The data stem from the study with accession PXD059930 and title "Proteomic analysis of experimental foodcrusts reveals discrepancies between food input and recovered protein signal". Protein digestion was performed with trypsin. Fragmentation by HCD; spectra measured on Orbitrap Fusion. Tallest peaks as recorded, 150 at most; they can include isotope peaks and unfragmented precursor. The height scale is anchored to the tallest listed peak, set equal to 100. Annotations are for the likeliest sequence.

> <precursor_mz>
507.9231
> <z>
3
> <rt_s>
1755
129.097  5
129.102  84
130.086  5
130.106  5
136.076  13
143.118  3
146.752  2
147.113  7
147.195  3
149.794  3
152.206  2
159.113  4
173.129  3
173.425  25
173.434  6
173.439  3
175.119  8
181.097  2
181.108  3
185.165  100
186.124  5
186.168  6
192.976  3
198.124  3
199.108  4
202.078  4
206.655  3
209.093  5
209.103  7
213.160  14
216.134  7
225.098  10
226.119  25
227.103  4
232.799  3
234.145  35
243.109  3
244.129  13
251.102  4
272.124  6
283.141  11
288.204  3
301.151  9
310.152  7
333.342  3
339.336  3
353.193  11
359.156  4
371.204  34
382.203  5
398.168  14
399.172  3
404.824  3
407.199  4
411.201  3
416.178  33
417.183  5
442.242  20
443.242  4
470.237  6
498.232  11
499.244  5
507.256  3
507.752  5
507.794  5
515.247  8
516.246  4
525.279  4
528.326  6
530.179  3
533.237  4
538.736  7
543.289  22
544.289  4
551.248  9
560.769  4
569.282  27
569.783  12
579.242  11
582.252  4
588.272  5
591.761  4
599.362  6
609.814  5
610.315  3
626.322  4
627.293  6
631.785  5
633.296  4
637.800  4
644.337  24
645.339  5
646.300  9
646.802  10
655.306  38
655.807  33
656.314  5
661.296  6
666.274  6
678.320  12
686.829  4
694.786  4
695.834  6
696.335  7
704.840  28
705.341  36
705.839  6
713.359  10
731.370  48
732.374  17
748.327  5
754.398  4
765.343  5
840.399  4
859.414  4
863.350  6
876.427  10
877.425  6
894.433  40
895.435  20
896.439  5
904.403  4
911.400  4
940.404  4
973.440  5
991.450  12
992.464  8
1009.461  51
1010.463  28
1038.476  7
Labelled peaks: 147.113: y1; 234.145: y2; 371.204: y3; 442.242: y4; 543.289: y5; 644.337: y6; 731.370: y7; 894.433: y8; 1009.461: y9; 569.282: y10 2+; 655.306: y12 2+; 704.840: y13 2+; 213.160: b2; 129.102: y1-H2O; 130.086: y1-NH3; 216.134: y2-H2O; 353.193: y3-H2O; 525.279: y5-H2O; 626.322: y6-H2O; 713.359: y7-H2O; 876.427: y8-H2O; 991.450: y9-H2O; 560.769: y10-NH3 2+; 646.300: y12-H2O 2+; 695.834: y13-H2O 2+; 185.165: a2; 181.108: int. AH-CO; 209.103: int. AH; 225.098: int. HS; 244.129: int. DK; 251.102: int. YS; 272.124: int. VGD; 301.151: int. GDK; 310.152: int. TAH; 359.156: int. DKD; 411.201: int. TTAH; 416.178: int. GDKD; 136.076: imm. Y; 130.106: y1-H2O 13C; 186.168: a2 13C; 417.183: int. GDKD 13C; 443.242: y4 13C; 544.289: y5 13C; 569.783: y10 2+ 13C; 645.339: y6 13C; 646.802: y12-H2O 2+ 13C; 655.807: y12 2+ 13C; 656.314: y12 2+ 13C2; 696.335: y13-H2O 2+ 13C; 705.341: y13 2+ 13C; 705.839: y13 2+ 13C2; 732.374: y7 13C; 877.425: y8-H2O 13C; 895.435: y8 13C; 896.439: y8 13C2; 1010.463: y9 13C
Best hit: IVGDKDYSTTAHSK (99%)
Mods: none
Theoretical neutral mass: 1520.7471 Da
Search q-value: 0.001
Residues whose order the peaks leave open: G3-D4